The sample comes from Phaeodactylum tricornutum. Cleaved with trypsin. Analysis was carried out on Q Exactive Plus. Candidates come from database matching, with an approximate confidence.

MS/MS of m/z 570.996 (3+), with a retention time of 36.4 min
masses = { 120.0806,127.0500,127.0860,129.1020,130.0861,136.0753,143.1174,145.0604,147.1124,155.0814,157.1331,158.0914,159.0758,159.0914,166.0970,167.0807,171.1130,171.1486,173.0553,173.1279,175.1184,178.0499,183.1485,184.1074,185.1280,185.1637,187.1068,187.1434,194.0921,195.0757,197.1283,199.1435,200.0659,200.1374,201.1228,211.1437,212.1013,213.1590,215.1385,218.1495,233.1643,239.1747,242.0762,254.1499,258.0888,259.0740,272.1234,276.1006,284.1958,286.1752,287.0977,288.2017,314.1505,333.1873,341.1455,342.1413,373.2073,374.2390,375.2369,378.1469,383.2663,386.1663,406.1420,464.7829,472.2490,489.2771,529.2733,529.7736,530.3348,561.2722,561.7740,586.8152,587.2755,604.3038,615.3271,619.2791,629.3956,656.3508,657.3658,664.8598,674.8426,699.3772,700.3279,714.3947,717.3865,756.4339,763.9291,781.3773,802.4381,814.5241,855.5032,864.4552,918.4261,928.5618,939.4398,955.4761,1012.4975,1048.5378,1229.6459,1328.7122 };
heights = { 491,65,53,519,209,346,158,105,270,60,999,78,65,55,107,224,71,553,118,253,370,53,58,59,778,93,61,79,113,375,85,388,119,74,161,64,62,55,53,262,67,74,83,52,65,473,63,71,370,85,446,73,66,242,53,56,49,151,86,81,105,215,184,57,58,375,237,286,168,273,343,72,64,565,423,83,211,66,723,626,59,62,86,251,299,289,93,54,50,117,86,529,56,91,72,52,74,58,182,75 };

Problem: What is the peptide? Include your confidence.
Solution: AIVVVGDENGKVGVGVAK
Confidence: confident, 99%

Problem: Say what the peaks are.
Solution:
mz,ion
129.1020,y1-H2O
130.0861,y1-NH3
147.1124,y1
157.1331,a2
185.1280,b2
200.1374,y2-H2O
201.1228,y2-NH3
218.1495,y2
272.1234,internal VGD
284.1958,b3
374.2390,y4
383.2663,b4
464.7829,y10 2+
586.8152,y12 2+
615.3271,y13 2+
629.3956,y7
656.3508,y14-NH3 2+
664.8598,y14 2+
714.3947,y15 2+
763.9291,y16 2+
928.5618,y10
1229.6459,y13
1328.7122,y14

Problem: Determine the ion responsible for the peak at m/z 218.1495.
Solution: At m/z 218.1495 the ion is y2, which denotes the last 2 residues (AK), charge 1+.

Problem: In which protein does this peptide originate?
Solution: Small ribosomal subunit protein uS5c (rps5, A0T0J5), residues 50 to 67.

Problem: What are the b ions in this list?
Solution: b2, b3 and b4.

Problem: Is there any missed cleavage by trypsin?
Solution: The sequence shows 1: after K11.